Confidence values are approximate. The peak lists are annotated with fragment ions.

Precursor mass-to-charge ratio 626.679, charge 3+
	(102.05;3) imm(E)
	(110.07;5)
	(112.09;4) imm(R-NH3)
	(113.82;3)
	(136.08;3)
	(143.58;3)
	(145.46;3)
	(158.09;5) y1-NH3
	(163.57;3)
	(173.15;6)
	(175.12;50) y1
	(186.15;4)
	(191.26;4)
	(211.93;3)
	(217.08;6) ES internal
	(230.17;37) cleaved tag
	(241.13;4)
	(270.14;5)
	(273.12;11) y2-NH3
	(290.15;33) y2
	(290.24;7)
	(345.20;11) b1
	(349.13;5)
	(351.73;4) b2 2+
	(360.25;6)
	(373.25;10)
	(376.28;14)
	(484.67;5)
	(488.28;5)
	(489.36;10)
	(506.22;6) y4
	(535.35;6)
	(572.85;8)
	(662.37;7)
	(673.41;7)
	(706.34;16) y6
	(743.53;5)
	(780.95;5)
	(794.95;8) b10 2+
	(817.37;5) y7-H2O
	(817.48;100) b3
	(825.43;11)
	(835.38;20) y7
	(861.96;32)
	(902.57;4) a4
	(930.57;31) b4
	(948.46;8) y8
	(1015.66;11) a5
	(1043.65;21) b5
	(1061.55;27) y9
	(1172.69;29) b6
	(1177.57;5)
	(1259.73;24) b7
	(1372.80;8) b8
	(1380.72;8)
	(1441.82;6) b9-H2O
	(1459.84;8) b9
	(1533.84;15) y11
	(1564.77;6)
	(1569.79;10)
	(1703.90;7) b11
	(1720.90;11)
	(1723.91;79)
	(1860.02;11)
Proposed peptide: [TMT6plex]-DK[TMT6plex]DLIESLSEDR
Certainty: confident, 99%
PTMs: a TMT 6/10/11-plex tag on the N-terminus and a TMT 6/10/11-plex tag on K2; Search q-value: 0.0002; From protein: RB1-inducible coiled-coil protein 1 (RB1CC1, A0A8C0PFM2); Position in protein: 1363-1374; Neutral mass: 1877.015 Da

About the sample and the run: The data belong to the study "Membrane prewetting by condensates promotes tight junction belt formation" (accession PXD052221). This one is from Canis lupus familiaris. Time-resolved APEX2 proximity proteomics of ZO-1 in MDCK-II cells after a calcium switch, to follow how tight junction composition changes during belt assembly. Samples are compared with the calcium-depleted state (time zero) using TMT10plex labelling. Recorded for this sample: strain: MDCK-II. Digestion of the proteins employed trypsin. Instrument for these spectra: Orbitrap Fusion Lumos.